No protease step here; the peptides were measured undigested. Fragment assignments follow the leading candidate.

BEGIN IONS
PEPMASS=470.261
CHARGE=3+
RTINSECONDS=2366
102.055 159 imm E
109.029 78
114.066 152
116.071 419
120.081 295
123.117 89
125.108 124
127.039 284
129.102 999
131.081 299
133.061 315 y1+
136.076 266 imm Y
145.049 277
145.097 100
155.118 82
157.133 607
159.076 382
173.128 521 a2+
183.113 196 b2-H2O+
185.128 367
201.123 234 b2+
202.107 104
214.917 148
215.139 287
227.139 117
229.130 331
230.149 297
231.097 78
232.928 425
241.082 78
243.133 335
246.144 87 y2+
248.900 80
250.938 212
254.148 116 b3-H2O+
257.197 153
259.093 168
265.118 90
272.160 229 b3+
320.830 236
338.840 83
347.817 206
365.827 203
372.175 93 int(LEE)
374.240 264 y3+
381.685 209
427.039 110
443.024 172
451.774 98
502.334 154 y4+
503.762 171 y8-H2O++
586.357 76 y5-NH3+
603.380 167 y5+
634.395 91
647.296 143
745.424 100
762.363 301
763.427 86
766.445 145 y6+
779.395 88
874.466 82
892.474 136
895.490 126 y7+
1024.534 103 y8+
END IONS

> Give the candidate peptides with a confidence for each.
LSALEEYTKKLN
Probability: 99%

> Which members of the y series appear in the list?
y1, y2, y3, y4, y5, y6, y7 and y8.

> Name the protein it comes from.
Apolipoprotein A-I (APOA1, P02647), residues 254 to 265.

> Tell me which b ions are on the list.
b2 and b3.

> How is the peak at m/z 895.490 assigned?
The peak at m/z 895.490 is the ion y7+, which here means the last 7 residues (EYTKKLN), charge 1+.